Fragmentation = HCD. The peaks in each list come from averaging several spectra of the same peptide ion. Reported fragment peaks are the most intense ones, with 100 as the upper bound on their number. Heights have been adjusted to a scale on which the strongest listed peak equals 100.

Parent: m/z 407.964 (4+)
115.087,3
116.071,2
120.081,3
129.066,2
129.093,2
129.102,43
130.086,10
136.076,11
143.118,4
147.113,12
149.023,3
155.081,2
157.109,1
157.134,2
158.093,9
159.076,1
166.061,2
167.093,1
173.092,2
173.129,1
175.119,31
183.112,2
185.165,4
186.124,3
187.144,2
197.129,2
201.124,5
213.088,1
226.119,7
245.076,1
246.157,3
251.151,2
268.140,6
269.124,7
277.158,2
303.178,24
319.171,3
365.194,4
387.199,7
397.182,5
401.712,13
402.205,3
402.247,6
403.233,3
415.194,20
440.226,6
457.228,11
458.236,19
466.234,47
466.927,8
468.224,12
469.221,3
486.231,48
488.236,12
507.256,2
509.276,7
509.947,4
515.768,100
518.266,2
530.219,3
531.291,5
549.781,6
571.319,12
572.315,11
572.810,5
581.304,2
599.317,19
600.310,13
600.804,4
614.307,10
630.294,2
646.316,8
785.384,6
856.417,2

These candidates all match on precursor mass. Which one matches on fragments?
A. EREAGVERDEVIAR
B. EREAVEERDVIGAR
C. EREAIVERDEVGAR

Candidate C. Series b and y, matched ions: 5 for A, 7 for B and 15 for C.

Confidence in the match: almost certain, 99%
Fragment assignments: 129.066 int(GA) | 157.109 y1-H2O | 158.093 y1-NH3 | 175.119 y1 | 245.076 int(DE) | 246.157 y2 | 269.124 b2-NH3 | 303.178 y3 | 387.199 a3 | 397.182 b3-H2O | 401.712 y7++ | 402.247 y4 | 415.194 b3 | 457.228 y8-H2O++ | 458.236 a4 | 466.234 y8++ | 468.224 b4-H2O | 469.221 b4-H2O iso1 | 486.231 b4 | 507.256 y9-NH3++ | 515.768 y9++ | 530.219 int(ERDE) | 531.291 y5 | 549.781 b9++ | 571.319 a5 | 572.315 y10++ | 572.810 y10++ iso1 | 581.304 b5-H2O | 599.317 b5 | 600.310 b5 iso1 | 614.307 b10++ | 646.316 y6 | 785.384 y7-NH3